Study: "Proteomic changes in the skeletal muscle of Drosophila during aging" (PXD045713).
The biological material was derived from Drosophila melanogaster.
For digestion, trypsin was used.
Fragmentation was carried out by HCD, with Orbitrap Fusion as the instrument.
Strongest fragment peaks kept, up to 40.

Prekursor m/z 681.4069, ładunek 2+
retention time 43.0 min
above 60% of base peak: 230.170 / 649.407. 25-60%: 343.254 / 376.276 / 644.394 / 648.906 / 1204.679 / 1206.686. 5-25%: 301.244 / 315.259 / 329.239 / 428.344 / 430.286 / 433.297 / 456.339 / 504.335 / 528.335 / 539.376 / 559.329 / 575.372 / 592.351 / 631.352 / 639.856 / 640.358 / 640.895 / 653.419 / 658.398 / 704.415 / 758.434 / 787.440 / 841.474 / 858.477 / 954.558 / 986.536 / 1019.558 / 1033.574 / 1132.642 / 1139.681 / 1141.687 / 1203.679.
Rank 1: (tmt)-LSEVEAQK(tmt)
Confidence: very high
Mass error: +1.8 ppm
Matched intensity: 39%
Bond coverage: 7 of 7
Order not fixed by the main ion series: none
Annotated peaks: whole tag = 230.17, b1 = 343.25, y1 = 376.28, a1 = 315.26, b3 = 559.33, y7 = 1019.56, b5 = 787.44, y3 = 575.37, y4 = 704.42, b7 = 986.54, b4 = 658.40, b2 = 430.29, y2 = 504.34, b6 = 858.48